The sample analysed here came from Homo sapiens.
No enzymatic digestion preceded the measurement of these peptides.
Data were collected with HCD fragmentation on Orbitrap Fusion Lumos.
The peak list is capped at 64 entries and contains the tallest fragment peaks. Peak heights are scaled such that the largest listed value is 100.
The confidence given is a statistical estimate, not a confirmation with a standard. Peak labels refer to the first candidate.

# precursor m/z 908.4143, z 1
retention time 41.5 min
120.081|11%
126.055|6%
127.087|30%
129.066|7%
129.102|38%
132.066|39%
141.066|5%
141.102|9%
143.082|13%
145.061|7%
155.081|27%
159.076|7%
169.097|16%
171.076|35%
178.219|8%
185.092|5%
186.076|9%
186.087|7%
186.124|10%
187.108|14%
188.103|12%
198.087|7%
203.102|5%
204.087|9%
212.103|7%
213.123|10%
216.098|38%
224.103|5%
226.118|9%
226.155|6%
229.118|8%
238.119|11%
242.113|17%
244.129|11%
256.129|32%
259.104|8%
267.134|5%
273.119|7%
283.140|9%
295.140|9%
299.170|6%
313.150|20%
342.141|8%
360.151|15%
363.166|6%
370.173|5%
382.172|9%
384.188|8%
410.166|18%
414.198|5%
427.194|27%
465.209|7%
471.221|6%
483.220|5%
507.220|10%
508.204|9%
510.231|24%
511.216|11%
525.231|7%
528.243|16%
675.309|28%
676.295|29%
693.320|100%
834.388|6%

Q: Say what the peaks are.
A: y2 267.134 | y5 525.231 | y7 693.320 | b2 216.098 | b3 313.150 | b4 384.188 | b5 471.221 | b6 528.243 | y3-H2O 363.166 | y5-H2O 507.220 | y5-NH3 508.204 | y7-H2O 675.309 | y7-NH3 676.295 | b6-H2O 510.231 | b6-NH3 511.216 | a2 188.103 | int PAS-H2O 238.119 | int PAS 256.129 | int SGN 259.104 | int GNT 273.119 | int SGNT 360.151 | int PASGN 427.194 | imm F 120.081

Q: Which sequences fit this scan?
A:
1. SQPASGNTF (prob. 99%)

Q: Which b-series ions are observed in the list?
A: b2, b3, b4, b5 and b6.

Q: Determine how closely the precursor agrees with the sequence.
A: We calculate m/z 908.4108, so the error is +3.8 ppm.

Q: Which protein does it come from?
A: Ubiquitin-associated protein 2-like (UBAP2L, Q14157), residues 325 to 333.

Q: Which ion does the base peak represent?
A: The peak at m/z 693.320 is the ion y7, which here means the last 7 residues (PASGNTF), charge 1+.